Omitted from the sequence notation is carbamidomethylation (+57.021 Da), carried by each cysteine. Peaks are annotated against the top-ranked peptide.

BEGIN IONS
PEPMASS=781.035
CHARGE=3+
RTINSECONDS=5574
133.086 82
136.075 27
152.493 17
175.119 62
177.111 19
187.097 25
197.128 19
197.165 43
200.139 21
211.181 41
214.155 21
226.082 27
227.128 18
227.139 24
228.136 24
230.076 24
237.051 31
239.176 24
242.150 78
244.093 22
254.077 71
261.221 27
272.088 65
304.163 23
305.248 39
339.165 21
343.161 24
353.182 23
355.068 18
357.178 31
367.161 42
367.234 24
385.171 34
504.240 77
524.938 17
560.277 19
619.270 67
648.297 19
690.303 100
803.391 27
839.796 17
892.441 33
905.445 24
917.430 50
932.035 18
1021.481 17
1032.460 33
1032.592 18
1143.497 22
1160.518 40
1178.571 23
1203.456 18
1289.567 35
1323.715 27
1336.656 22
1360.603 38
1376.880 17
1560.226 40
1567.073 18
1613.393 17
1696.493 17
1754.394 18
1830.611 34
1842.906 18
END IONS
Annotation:
175.119	y1
304.163	y2
504.240	y4
619.270	y5
690.303	y6
803.391	y7
917.430	y8
1032.460	y9
1160.518	y10
1289.567	y11
1360.603	y12
272.088	b2
385.171	b3
1143.497	y10-NH3
254.077	b2-H2O
367.161	b3-H2O
244.093	a2
357.178	a3
200.139	int QV-CO
214.155	int LQ-CO
228.136	int QV
230.076	int DN
242.150	int LQ
343.161	int DNL
Candidates, best first: {"(ac)-NDLQLQVQAEQDNLADAEER": 0.99}
PTMs: acetylation on the N-terminus
Calculated mass: 2340.0830 Da
Intensity explained: 51%
Protein: Myosin-7 (MYH7, P12883)
Residues: 885-904
Taxon: Homo sapiens
Observed mass: 2340.083 Da
Stretches of unproven order: N1-D2, Q4-Q8, A17-E18

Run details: Organism: Homo sapiens. Conditions of this sample: clinical group: histologically normal; time: fetal; material: heart; extract: SDS-PAGE gel protein fractionation; method: gel fractionation, LTQ Orbitrap Velos; fraction: 06. The enzyme used for digestion was trypsin. The experiment used HCD for fragmentation.